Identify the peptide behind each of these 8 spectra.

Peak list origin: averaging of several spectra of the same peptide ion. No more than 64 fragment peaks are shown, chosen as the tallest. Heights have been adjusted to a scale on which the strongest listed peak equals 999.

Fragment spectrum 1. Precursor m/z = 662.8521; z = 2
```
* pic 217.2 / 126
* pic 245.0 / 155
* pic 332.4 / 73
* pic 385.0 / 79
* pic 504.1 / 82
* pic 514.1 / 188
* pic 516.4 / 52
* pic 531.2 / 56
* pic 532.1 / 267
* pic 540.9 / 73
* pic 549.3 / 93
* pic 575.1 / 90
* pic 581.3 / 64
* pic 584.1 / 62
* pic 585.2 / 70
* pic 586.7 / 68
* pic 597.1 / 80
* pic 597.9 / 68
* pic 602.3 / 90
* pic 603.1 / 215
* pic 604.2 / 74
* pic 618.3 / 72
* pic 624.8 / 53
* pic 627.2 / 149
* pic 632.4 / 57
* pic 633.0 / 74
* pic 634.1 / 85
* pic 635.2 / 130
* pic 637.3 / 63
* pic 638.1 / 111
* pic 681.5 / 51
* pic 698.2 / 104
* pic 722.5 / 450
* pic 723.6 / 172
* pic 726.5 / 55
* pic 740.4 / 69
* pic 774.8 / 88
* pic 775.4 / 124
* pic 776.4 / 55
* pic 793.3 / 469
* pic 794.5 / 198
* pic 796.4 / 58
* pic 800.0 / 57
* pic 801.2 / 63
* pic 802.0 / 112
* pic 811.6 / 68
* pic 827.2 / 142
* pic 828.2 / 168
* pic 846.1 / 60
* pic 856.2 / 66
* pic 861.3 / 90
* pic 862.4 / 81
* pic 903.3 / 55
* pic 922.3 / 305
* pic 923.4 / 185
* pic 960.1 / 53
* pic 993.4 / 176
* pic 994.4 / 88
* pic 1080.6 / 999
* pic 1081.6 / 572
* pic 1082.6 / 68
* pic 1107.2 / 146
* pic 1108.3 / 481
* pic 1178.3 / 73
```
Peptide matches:
1. MISAEAPFLFAK (0.99)
Intensity explained: 56%
Peak labels: y10 (1080.6), y10 iso1 (1081.6), y7 (793.3), y6 (722.5), y8 (922.3), b5 (532.1), b6 (603.1), b5-H2O (514.1), y8 iso1 (923.4), y9 (993.4), y6 iso1 (723.6), b2 (245.0), b10 (1107.2), a2 (217.2), y9 iso1 (994.4), a5 (504.1), b4-H2O (385.0), b6 iso1 (604.2), y10++ (540.9), b11 (1178.3), b6-H2O (585.2)

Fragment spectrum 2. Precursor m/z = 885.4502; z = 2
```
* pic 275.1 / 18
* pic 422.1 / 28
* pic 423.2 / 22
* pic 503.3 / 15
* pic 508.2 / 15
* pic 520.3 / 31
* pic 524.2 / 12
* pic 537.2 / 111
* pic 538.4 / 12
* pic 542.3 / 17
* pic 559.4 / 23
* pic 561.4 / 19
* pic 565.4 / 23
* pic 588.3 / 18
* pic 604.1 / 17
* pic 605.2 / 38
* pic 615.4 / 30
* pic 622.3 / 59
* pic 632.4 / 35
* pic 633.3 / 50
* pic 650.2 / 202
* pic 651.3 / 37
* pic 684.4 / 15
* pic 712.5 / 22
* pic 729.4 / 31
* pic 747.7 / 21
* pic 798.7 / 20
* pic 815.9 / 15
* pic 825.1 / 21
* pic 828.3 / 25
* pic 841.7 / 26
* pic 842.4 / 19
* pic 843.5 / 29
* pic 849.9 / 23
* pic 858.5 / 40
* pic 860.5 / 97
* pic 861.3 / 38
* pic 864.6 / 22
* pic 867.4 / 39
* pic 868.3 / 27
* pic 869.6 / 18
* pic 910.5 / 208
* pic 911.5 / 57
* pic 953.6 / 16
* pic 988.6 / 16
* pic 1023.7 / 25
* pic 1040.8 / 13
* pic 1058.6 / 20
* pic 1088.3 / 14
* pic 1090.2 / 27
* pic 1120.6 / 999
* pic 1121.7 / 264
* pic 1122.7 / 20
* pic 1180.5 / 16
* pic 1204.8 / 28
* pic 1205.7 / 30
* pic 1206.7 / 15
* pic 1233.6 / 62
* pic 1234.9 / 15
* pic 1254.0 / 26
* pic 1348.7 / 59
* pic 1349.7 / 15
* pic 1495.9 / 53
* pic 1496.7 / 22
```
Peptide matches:
1. NC[Carbamidomethyl]FDIPIPTFGTLFK (0.99)
Intensity explained: 73%
Peak labels: y10 (1120.6), y10 iso1 (1121.7), y8 (910.5), b5 (650.2), b4 (537.2), b7 (860.5), y11 (1233.6), y12 (1348.7), a5 (622.3), y8 iso1 (911.5), y13 (1495.9), b5-NH3 (633.3), b5 iso1 (651.3), b6-H2O (729.4), b7-NH3 (843.5), b3 (422.1), y9 (1023.7), y5 (565.4), y6 (712.5), b9 (1058.6), b7-H2O (842.4), b2 (275.1), y12 iso1 (1349.7)

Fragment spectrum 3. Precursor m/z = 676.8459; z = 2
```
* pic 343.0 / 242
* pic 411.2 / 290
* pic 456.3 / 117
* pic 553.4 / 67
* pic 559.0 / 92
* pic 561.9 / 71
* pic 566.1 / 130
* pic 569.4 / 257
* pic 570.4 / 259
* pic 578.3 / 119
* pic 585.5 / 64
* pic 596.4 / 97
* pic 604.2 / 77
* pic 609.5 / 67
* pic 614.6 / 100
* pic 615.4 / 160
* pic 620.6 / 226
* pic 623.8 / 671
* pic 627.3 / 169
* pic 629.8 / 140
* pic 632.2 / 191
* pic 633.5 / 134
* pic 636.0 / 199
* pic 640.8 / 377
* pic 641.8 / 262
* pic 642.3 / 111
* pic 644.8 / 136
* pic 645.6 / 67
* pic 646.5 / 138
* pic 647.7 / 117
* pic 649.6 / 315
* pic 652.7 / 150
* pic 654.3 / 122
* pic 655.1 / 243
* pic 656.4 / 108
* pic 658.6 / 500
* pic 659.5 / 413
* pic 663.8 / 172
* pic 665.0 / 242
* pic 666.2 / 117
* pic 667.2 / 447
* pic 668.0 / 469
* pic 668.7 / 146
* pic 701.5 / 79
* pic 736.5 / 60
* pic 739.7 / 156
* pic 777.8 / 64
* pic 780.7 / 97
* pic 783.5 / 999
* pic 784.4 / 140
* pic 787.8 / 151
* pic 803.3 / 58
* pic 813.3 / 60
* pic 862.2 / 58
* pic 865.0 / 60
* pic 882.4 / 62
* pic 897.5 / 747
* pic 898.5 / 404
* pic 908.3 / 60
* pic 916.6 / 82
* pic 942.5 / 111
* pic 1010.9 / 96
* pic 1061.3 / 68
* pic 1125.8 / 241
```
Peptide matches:
1. INDINPAGFYTK (0.99)
Intensity explained: 34%
Peak labels: y7 (783.5), y8 (897.5), precursor-H2O++ (668.0), y8 iso1 (898.5), y3 (411.2), b5 (570.4), y10 (1125.8), y11++ (620.6), y5 (615.4), y7 iso1 (784.4), b4 (456.3), b9 (942.5), b5-NH3 (553.4)

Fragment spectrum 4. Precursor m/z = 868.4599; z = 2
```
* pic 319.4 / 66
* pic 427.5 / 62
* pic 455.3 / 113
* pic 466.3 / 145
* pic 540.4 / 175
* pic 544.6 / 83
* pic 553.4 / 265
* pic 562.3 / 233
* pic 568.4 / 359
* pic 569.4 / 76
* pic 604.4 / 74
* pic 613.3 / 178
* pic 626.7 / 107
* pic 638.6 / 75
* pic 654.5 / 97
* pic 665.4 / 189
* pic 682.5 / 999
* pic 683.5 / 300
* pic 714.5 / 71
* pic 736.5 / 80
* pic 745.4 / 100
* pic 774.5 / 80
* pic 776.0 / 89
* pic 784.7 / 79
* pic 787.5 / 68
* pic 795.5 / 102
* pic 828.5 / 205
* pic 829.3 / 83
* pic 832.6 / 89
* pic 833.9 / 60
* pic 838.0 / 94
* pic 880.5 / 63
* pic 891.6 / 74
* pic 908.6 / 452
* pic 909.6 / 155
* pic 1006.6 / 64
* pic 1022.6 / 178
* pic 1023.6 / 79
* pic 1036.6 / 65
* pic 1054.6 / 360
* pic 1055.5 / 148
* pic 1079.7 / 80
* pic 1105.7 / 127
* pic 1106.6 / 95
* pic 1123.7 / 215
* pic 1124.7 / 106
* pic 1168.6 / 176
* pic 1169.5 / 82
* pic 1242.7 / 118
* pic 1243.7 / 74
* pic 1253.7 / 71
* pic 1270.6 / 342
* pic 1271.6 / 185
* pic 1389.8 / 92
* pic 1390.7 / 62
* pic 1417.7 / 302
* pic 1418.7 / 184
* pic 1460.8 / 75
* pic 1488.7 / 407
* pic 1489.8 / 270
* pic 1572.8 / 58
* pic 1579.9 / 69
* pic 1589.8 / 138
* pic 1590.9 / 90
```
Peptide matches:
1. RQAVINPENTFFATK (0.99)
Intensity explained: 82%
Peak labels: b6 (682.5), b8 (908.6), b13 (1488.7), y9 (1054.6), b5 (568.4), b11 (1270.6), b12 (1417.7), b6 iso1 (683.5), b13 iso1 (1489.8), b10++ (562.3), b10 (1123.7), y7 (828.5), b6-NH3 (665.4), b11 iso1 (1271.6), b12 iso1 (1418.7), b9 (1022.6), y5 (613.3), y10 (1168.6), a5 (540.4), b8 iso1 (909.6), y9 iso1 (1055.5), y4 (466.3), b14 (1589.8), b10-H2O (1105.7), a11 (1242.7), b4 (455.3), b10 iso1 (1124.7), b14++ (795.5), a6 (654.5), a12 (1389.8), b14 iso1 (1590.9), y10 iso1 (1169.5), b9 iso1 (1023.6), b5 iso1 (569.4), a13 (1460.8), b8-NH3 (891.6), y6 (714.5), b11-NH3 (1253.7), y14 (1579.9), y3 (319.4), y9-H2O (1036.6), a8 (880.5), a4 (427.5), b14-NH3 (1572.8)

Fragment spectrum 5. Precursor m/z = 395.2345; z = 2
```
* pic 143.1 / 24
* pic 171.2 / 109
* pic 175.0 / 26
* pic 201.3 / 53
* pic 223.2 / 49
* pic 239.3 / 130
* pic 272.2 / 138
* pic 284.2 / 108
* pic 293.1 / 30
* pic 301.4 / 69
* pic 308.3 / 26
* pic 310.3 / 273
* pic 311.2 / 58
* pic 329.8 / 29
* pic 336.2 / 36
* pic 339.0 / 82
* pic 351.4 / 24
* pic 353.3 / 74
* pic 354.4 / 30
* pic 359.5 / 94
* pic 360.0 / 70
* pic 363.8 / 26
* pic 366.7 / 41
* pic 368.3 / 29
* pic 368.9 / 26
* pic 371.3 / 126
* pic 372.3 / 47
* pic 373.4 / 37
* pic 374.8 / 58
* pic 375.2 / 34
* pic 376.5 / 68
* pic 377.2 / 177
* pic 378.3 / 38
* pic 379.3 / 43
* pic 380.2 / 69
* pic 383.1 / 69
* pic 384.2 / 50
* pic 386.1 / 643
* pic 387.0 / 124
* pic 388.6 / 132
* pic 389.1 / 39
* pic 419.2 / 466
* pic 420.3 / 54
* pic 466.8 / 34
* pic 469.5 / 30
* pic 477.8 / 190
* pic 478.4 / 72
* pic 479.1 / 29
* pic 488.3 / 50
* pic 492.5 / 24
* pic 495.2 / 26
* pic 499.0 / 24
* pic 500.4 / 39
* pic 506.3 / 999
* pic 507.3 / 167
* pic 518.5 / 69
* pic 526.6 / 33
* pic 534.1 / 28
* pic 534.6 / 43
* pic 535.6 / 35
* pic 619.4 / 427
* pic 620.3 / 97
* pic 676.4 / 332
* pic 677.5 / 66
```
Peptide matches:
1. LGLSFPR (0.99)
Intensity explained: 63%
Peak labels: y4 (506.3), precursor-H2O++ (386.1), y3 (419.2), y5 (619.4), y6 (676.4), y5++ (310.3), y4 iso1 (507.3), y2 (272.2), b4 (371.3), b2 (171.2), b3 (284.2), y5 iso1 (620.3), y6++ (339.0), b4-H2O (353.3), y6 iso1 (677.5), y3 iso1 (420.3), y4-H2O (488.3), b5-H2O (500.4), a2 (143.1)

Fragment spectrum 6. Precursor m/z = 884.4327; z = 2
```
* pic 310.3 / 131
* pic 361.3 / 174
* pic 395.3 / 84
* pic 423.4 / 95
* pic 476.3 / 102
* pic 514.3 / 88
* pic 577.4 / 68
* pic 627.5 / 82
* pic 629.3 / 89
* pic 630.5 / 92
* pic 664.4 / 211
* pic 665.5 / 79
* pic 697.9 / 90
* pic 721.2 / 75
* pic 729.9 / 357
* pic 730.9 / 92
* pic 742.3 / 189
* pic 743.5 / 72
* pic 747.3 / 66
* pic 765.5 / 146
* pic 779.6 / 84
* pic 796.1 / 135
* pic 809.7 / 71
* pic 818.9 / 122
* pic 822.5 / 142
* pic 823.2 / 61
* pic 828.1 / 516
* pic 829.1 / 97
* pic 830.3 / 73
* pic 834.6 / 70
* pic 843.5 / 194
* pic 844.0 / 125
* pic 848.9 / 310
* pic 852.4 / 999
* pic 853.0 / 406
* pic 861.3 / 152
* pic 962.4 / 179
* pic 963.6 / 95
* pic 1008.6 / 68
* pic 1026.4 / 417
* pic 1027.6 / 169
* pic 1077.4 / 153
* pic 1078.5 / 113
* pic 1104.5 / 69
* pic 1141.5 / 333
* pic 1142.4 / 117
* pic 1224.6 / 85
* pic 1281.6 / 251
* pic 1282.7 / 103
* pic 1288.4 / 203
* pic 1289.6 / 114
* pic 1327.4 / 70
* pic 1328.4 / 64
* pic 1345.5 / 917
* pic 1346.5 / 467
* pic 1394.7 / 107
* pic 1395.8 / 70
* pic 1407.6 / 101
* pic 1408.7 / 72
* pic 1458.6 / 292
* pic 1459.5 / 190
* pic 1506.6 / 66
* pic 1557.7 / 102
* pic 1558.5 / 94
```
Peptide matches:
1. IPVIGFDM[Oxidation]GGTSTDVSR (0.99)
Intensity explained: 59%
Peak labels: y13 (1345.5), y16++ (828.1), y13 iso1 (1346.5), y10 (1026.4), y14++ (729.9), y11 (1141.5), y14 (1458.6), y6 (664.4), y12 (1288.4), y14 iso1 (1459.5), b7 (742.3), y3 (361.3), y10 iso1 (1027.6), y7 (765.5), y8 (822.5), b3 (310.3), y11 iso1 (1142.4), y12 iso1 (1289.6), y15 (1557.7), y4 (476.3), b14 (1407.6), b4 (423.4), y15 iso1 (1558.5), a4 (395.3), y15++ (779.6), b6 (627.5), y6 iso1 (665.5), b14 iso1 (1408.7), y13-H2O (1327.4), b11 (1104.5), y5 (577.4), y10-H2O (1008.6), b15 (1506.6), y7-H2O (747.3), y13-H2O iso1 (1328.4)

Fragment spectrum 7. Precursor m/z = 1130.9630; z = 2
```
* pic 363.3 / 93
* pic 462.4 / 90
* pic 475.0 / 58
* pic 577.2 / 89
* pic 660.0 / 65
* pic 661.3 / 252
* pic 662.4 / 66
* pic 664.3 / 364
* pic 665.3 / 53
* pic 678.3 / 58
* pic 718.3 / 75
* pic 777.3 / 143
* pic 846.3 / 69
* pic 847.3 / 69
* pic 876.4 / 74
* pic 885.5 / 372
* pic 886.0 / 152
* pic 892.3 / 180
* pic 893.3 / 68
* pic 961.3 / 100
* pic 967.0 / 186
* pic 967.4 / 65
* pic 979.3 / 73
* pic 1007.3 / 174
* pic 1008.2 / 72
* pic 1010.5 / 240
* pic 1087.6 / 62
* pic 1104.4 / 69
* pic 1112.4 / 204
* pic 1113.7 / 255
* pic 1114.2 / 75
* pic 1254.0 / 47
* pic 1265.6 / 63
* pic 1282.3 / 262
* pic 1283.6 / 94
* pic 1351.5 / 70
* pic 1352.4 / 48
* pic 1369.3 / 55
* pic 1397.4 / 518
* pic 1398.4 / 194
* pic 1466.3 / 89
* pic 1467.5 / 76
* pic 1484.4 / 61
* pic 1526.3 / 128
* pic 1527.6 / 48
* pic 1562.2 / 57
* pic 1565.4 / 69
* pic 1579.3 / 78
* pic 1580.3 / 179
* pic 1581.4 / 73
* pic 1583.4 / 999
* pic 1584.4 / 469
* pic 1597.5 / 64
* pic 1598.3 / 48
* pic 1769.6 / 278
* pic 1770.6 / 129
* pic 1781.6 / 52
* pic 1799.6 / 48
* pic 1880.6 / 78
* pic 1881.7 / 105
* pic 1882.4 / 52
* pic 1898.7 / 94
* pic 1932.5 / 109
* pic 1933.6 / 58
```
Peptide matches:
1. QLSYWGEDC[Carbamidomethyl]DDDISDVTDK (0.99)
Intensity explained: 85%
Peak labels: y14 (1583.4), y12 (1397.4), y14 iso1 (1584.4), y15++ (885.5), y6 (664.3), y15 (1769.6), y11 (1282.3), b5-NH3 (661.3), y17++ (1010.5), y12 iso1 (1398.4), y16++ (967.0), y8 (892.3), b13-NH3 (1580.3), y9 (1007.3), y7 (777.3), y15 iso1 (1770.6), y13 (1526.3), y16 (1932.5), b16-NH3 (1881.7), b8-H2O (961.3), b16 (1898.7), y3 (363.3), y4 (462.4), y5 (577.2), b12-H2O (1466.3), b13-H2O (1579.3), b16-H2O (1880.6), b6-NH3 (718.3), y15-H2O++ (876.4), b13-NH3 iso1 (1581.4), b8 (979.3), y9 iso1 (1008.2), b11-H2O (1351.5), b7-NH3 (847.3), b7-H2O (846.3), y10-H2O (1104.4), y14-H2O (1565.4), y8 iso1 (893.3), b5-NH3 iso1 (662.4), b5-H2O (660.0), b13 (1597.5), b12 (1484.4), b5 (678.3), y16 iso1 (1933.6), b4-NH3 (475.0), b11 (1369.3), y6 iso1 (665.3), b15-H2O (1781.6), b13 iso1 (1598.3), b15 (1799.6)

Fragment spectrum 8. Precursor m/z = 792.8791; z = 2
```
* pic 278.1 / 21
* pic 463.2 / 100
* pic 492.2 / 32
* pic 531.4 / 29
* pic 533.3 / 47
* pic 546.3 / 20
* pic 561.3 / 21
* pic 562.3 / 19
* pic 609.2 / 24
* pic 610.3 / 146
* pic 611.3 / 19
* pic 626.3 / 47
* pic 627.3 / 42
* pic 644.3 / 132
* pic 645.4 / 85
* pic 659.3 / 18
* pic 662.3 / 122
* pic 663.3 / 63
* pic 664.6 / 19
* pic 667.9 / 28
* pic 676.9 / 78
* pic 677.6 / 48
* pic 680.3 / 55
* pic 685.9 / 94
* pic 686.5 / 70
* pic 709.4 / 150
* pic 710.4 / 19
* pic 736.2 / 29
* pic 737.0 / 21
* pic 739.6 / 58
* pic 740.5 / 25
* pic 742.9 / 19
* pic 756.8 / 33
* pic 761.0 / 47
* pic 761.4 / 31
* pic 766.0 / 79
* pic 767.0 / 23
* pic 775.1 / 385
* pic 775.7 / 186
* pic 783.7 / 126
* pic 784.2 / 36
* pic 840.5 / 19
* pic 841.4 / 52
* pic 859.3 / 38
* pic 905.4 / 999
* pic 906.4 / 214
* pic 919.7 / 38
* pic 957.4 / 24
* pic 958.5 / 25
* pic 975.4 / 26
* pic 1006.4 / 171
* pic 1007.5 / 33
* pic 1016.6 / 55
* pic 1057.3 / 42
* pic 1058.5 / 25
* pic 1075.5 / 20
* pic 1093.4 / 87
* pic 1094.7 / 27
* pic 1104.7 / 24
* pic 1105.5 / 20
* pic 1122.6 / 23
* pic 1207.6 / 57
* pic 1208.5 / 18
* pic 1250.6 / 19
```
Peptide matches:
1. ITYNSTPVVM[Oxidation]GAC[Carbamidomethyl]R (0.99)
Intensity explained: 56%
Peak labels: y8 (905.4), y8 iso1 (906.4), y9 (1006.4), y6 (709.4), y5 (610.3), precursor-H2O++ (783.7), b6-H2O (662.3), y4 (463.2), y12++ (685.9), y10 (1093.4), y11 (1207.6), b6 (680.3), b8-NH3 (859.3), y9 iso1 (1007.5), b4 (492.2), b9 (975.4), b9-NH3 (958.5), b9-H2O (957.4), b10 (1122.6), b5-H2O (561.3), y10-H2O (1075.5), y5 iso1 (611.3), b12 (1250.6), y6 iso1 (710.4), y11 iso1 (1208.5)

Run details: Sample origin: Schizosaccharomyces pombe. Method used for fragmentation: CID. The fragment scans are low resolution (about ±0.5 m/z).